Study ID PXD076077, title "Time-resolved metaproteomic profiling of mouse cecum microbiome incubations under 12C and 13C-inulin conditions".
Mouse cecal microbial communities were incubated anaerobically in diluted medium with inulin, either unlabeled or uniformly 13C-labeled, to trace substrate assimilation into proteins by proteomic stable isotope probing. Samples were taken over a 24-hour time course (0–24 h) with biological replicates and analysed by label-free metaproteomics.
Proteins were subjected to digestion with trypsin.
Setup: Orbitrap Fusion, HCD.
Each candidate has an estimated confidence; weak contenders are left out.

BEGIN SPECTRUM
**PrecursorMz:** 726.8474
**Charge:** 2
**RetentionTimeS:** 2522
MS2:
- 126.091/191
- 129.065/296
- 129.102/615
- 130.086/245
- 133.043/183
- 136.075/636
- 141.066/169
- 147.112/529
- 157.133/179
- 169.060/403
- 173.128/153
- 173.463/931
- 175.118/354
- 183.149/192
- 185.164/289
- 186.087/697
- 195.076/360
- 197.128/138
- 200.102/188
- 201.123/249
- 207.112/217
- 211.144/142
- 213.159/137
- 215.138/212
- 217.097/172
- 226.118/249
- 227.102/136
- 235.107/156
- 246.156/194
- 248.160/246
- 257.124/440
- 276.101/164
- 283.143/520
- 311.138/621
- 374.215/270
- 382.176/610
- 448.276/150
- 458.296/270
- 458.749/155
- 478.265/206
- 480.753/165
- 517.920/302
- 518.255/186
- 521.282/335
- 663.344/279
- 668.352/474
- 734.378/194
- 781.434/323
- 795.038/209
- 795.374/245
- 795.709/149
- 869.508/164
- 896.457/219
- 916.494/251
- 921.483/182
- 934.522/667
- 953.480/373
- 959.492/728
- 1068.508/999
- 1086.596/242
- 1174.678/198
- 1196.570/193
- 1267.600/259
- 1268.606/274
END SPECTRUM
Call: GQAQN[+0.9840]GDIFFQAR 0.99
Mods: deamidation on N5; Chemical formula: C63H93N19O21; Theoretical neutral mass: 1451.6793 Da; Precursor mass error: +0.6 ppm; Explained intensity: 29%; Order not shown by the fragments: G1-Q2
Peak assignments: 175.12 (y1 +R), 246.16 (y2 +A), 374.22 (y3 +Q), 521.28 (y4 +F), 668.35 (y5 +F), 781.43 (y6 +I), 896.46 (y7 +D), 953.48 (y8 +G), 1068.51 (y9 +N[+0.9840]), 1196.57 (y10 +Q), 1267.60 (y11 +A), 186.09 (b2 +GQ), 257.12 (b3 +A), 169.06 (b2-NH3), 1268.61 (y11 isotope)